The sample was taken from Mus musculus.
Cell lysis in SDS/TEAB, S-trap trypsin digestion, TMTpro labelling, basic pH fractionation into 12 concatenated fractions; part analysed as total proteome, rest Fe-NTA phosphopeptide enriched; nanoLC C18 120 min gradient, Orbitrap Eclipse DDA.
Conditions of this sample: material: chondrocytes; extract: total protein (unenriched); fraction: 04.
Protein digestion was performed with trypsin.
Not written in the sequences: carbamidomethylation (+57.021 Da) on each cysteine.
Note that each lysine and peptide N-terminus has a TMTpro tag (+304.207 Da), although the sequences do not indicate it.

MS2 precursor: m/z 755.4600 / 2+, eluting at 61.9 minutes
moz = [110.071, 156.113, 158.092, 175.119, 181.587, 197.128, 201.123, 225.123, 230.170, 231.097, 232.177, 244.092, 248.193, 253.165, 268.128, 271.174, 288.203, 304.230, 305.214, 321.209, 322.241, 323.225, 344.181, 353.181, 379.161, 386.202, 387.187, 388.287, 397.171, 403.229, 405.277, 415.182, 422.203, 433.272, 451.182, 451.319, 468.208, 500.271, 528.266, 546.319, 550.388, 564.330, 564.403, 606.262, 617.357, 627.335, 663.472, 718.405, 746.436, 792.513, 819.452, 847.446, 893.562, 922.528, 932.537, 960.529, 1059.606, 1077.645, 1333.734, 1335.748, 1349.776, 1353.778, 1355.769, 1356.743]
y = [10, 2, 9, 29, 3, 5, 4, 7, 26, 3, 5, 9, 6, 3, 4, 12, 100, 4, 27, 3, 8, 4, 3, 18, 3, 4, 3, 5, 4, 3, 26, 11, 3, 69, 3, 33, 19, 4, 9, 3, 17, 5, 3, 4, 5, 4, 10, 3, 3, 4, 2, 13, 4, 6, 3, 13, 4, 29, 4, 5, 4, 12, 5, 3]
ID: QPSTELVK
Confidence in the match: 0.99
PTMs: only the fixed ones; Molecular formula: C55[13C]14H118N12[15N]4O20; Calculated monoisotopic mass: 1508.9059 Da; Error: -0.3 ppm; Organism: Mus musculus; Precursor neutral mass: 1508.905 Da; Order not shown by the fragments: P2-S3
Matched peaks: 451.32 y1, 550.39 y2, 663.47 y3, 792.51 y4, 893.56 y5, 1077.65 y7, 433.27 b1, 617.36 b3, 718.41 b4, 847.45 b5, 960.53 b6, 1059.61 b7, 405.28 a1, 819.45 a5, 932.54 a6, 344.18 int(TEL), 415.18 int(PSTE), 528.27 int(PSTEL), 627.34 int(PSTELV), 305.21 intact tag